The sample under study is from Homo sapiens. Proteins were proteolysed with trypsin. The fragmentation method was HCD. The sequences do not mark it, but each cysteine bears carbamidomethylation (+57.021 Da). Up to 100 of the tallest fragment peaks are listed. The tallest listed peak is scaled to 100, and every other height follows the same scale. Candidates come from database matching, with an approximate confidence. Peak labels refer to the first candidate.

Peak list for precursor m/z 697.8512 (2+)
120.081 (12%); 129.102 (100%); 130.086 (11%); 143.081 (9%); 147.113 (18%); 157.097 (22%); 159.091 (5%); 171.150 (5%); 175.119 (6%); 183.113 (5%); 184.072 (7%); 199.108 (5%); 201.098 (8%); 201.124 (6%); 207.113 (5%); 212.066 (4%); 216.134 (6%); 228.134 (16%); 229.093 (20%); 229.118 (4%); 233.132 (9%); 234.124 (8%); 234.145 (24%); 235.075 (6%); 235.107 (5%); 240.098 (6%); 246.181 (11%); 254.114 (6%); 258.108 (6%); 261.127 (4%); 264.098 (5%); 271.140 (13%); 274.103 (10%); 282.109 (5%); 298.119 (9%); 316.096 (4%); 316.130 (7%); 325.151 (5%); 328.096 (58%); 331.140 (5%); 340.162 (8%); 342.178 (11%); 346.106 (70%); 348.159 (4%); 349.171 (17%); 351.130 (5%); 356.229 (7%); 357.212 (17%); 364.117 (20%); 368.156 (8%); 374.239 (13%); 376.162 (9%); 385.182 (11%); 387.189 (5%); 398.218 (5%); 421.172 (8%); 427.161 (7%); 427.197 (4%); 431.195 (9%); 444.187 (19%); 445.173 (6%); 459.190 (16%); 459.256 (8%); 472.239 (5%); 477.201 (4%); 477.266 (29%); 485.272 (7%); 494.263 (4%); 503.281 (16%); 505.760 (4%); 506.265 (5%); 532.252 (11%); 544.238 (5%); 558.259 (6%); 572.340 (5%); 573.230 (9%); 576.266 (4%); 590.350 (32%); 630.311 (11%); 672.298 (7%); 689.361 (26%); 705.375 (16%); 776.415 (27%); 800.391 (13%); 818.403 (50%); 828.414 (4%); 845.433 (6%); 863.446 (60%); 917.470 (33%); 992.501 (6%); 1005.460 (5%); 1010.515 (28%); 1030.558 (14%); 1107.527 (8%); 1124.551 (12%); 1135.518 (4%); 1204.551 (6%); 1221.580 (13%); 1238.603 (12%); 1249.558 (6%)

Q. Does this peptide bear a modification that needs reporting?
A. Yes, the peptide has carbamylation on the N-terminus.

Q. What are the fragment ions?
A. y1+ 147.113; y2+ 234.145; y3+ 349.171; y4+ 477.266; y5+ 590.350; y6+ 705.375; y7+ 776.415; y8+ 863.446; y9+ 1010.515; y9++ 505.760; y10+ 1124.551; y11+ 1238.603; b1+ 157.097; b2+ 271.140; b3+ 385.182; b4+ 532.252; y1-NH3+ 130.086; y2-H2O+ 216.134; y4-H2O+ 459.256; y5-H2O+ 572.340; y8-H2O+ 845.433; y9-H2O+ 992.501; y10-NH3+ 1107.527; y11-NH3+ 1221.580; b2-NH3+ 254.114; b3-NH3+ 368.156; a1+ 129.102; internal NN-CO 201.098; internal DI-CO 201.124; internal FS-CO 207.113; internal NN 229.093; internal DI 229.118; internal FS 235.107; internal SAD 274.103; internal DIK 357.212; internal NNF 376.162; internal SADI 387.189; internal FSAD 421.172; internal DIKD 472.239; imm. F 120.081; y9++ 13C 506.265

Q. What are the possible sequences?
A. (+43.01)-INNFSADIKDSK (confident, 99%)